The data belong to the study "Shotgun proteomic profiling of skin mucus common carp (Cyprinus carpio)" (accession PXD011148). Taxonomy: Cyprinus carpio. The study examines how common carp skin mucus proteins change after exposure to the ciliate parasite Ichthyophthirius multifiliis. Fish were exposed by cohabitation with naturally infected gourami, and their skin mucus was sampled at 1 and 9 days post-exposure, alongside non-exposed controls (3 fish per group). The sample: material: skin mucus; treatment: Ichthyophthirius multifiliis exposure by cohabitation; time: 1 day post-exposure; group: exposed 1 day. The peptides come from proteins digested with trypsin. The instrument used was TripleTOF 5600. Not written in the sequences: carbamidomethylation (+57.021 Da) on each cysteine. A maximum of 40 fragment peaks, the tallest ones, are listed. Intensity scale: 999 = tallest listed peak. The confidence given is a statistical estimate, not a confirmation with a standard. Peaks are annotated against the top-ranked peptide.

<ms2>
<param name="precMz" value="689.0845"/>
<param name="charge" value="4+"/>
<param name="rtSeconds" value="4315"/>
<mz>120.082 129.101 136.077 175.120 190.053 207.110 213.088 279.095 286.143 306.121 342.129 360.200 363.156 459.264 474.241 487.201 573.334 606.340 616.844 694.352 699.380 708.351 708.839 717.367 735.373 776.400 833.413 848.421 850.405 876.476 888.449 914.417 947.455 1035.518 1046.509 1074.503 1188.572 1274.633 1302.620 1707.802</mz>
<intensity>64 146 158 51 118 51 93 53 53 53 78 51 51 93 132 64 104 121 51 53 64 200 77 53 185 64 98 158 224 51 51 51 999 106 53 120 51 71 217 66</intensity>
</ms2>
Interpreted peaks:
175.120,y1 +R
360.200,y3 +GQ
459.264,y4 +V
606.340,y5 +F
735.373,y6 +E
850.405,y7 +D
947.455,y8 +P
474.241,y8^2
1046.509,y9 +V
914.417,b8
1302.620,b12
708.351,b13^2 +I
1707.802,b15 +YE
1074.503,b19^2
717.367,y6-H2O
1188.572,b21-H2O^2
213.088,int(PD)
342.129,int(PDE)
120.082,immonium F
136.077,immonium Y
Likeliest peptide: KVGEDM[Oxidation]HTIGFAIYEVPDEFVGQR
P(correct): 90%
Other contenders: none found
PTMs: oxidation on M6; Formula: C123H185N31O39S; Calculated mass: 2752.3167 Da; Error: -2.8 ppm; Cleavages seen: 11 of 23; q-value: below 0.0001; Species: Cyprinus carpio